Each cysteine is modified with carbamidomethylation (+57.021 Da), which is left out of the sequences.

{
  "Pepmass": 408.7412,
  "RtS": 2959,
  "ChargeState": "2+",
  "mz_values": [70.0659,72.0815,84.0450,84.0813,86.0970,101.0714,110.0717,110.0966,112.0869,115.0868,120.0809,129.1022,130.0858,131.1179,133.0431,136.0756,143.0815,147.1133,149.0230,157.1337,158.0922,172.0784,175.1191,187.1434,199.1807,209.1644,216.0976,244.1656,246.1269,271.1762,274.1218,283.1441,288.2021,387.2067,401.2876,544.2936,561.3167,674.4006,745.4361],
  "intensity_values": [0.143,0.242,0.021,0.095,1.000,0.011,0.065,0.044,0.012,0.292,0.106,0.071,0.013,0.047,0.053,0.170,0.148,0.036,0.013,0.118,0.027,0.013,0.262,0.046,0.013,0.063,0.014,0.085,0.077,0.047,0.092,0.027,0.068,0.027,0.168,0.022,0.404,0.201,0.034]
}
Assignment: AALCLLR [99%]
PTMs: only the fixed ones; Formula: C35H65N11O9S; Calculated mass: 815.4687 Da; Error: -1.1 ppm; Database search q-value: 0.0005; Residues the ladder does not order: none
Peak labels: 86.0970 imm L/I, 561.3167 y4, 115.0868 a2, 175.1191 y1, 674.4006 y5, 401.2876 y3, 143.0815 b2, 274.1218 internal LC, 246.1269 internal LC-CO, 288.2021 y2, 133.0431 imm C(cam), 271.1762 y2-NH3, 745.4361 y6, 387.2067 internal LCL, 158.0922 y1-NH3, 544.2936 y4-NH3, 112.0869 imm R-NH3

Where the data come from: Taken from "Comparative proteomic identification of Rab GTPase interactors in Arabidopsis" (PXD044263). Sample source (organism): Arabidopsis thaliana. Cleaved with trypsin. The peptides were measured on Q Exactive.